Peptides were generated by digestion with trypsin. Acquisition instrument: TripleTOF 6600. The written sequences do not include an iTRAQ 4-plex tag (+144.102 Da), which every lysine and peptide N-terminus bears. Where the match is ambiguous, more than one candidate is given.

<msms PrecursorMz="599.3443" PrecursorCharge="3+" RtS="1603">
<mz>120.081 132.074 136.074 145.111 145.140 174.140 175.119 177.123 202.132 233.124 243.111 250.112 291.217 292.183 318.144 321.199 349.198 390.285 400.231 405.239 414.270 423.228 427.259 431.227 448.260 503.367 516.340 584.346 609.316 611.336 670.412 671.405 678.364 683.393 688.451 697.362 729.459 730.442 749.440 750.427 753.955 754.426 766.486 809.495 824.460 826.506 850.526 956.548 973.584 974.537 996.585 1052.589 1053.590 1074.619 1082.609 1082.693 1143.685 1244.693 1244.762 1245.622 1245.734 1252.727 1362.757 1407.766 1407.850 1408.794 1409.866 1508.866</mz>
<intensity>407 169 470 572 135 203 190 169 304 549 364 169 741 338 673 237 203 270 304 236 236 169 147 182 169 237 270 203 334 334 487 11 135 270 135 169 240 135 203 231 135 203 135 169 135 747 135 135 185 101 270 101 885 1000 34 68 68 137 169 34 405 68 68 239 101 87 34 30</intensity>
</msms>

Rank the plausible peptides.
FPYGITFPGKPAGR
Probability: 99%

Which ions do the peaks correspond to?
* 1074.619 = y9
* 826.506 = y7
* 318.144 = internal PYG
* 145.111 = tag ion
* 136.074 = immonium Y
* 120.081 = immonium F
* 292.183 = b1
* 609.316 = b4
* 400.231 = y4
* 729.459 = y6
* 1407.766 = y12
* 405.239 = y7-NH3++
* 175.119 = y1
* 973.584 = y8
* 431.227 = internal PYGI
* 809.495 = y7-NH3
* 1244.693 = y11
* 956.548 = y8-NH3

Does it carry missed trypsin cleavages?
No missed cleavages.

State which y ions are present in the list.
y1, y4, y6, y7, y8, y9, y11 and y12.

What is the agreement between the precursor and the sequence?
From the calculated m/z, 599.3414, an error of +4.8 ppm follows.

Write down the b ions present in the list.
b1 and b4.